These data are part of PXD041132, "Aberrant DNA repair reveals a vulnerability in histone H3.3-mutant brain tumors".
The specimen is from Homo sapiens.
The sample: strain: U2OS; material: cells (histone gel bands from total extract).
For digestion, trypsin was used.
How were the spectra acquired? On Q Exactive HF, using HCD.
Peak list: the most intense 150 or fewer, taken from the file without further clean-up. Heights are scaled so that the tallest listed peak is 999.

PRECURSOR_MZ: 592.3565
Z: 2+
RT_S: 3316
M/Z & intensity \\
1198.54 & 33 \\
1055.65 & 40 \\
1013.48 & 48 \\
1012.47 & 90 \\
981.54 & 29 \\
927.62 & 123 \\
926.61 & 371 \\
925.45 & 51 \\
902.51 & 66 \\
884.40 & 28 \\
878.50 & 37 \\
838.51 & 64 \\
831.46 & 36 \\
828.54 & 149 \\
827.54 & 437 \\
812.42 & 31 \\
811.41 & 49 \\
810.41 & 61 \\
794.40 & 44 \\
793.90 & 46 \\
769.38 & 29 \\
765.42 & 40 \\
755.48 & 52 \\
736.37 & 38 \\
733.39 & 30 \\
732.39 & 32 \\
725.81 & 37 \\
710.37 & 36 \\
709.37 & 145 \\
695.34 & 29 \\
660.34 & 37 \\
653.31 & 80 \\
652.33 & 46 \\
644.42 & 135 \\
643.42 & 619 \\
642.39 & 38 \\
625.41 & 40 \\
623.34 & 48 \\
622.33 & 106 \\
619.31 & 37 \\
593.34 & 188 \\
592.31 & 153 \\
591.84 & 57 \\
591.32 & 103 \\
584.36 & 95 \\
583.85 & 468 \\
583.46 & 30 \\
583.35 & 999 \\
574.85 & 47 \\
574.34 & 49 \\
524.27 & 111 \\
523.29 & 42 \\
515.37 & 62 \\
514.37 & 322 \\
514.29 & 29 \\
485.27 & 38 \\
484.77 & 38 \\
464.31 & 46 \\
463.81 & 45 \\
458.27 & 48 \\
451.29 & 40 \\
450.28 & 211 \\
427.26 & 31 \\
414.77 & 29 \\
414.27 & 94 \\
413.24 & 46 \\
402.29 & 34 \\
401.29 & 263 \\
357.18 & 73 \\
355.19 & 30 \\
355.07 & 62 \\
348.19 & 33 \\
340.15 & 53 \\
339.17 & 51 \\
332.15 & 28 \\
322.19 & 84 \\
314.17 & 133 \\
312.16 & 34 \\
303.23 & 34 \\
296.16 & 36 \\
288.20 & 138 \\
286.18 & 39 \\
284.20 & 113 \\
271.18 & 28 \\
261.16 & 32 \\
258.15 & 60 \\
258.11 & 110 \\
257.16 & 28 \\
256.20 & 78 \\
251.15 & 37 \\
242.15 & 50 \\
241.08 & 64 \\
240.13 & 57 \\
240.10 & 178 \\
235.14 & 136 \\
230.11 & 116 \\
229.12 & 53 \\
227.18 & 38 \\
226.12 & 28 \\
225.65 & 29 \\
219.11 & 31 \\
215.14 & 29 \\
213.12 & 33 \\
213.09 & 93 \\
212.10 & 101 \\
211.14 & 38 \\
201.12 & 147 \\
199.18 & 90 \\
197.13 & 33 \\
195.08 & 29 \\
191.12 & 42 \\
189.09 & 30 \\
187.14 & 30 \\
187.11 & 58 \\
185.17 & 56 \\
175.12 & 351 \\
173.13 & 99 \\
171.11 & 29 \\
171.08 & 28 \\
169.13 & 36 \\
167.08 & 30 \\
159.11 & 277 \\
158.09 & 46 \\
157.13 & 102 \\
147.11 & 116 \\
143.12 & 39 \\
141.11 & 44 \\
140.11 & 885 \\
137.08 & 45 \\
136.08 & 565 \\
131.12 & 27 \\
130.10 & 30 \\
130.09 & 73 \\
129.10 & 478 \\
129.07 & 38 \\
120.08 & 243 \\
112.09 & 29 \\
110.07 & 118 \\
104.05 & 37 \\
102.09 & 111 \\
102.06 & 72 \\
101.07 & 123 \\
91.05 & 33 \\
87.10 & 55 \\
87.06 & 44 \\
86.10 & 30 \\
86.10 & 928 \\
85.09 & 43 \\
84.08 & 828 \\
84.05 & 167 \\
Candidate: QEVK[Propionyl]EILLR
Certainty: 90%
Modified residues: propionylation on K4
Formula: C53H94N14O16
Calculated monoisotopic mass: 1182.6972 Da
Mass error: +1.0 ppm
Matched intensity: 50%
Bonds covered: 8 of 8
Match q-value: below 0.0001
Source protein: Ferroptosis suppressor protein 1 (AIFM2, Q9BRQ8)
Protein's organism: Homo sapiens
Order not fixed by the main ion series: none
Explained peaks: 583.35 is p-H2O²⁺; 86.10 is L/I immonium; 643.42 is y5; 583.85 is p-H2O²⁺ M+1; 827.54 is y6; 926.61 is y7; 175.12 is y1; 514.37 is y4; 401.29 is y3; 240.10 is b2-H2O; 84.05 is E-H2O immonium; 828.54 is y6 M+1; 201.12 is internal-EV-CO; 288.20 is y2; 644.42 is y5 M+1; 314.17 is internal-K[Propionyl]E; 101.07 is a1; 927.62 is y7 M+1; 230.11 is a2; 284.20 is internal-VK[Propionyl]; 524.27 is b4-NH3; 258.11 is b2; 584.36 is p-H2O²⁺ M+2; 414.27 is y6²⁺; 199.18 is internal-IL-CO; 653.31 is b5-NH3; 256.20 is internal-VK[Propionyl]-CO; 357.18 is b3; 102.06 is E immonium; 241.08 is b2-NH3; 515.37 is y4 M+1; 87.10 is L/I immonium M+1; 229.12 is internal-EV; 340.15 is b3-NH3; 339.17 is b3-H2O; 413.24 is internal-EVK[Propionyl]; 652.33 is b5-H2O; 158.09 is y1-NH3; 464.31 is y7²⁺ M+1; 463.81 is y7²⁺; 523.29 is b4-H2O; 765.42 is b6-H2O; 625.41 is y5-H2O; 1055.65 is y8; 286.18 is internal-K[Propionyl]E-CO; 227.18 is internal-IL; 878.50 is b7-H2O; 296.16 is internal-K[Propionyl]E-H2O; 402.29 is y3 M+1; 427.26 is internal-K[Propionyl]EI; 414.77 is y6²⁺ M+1; 112.09 is R-NH3 immonium; 271.18 is y2-NH3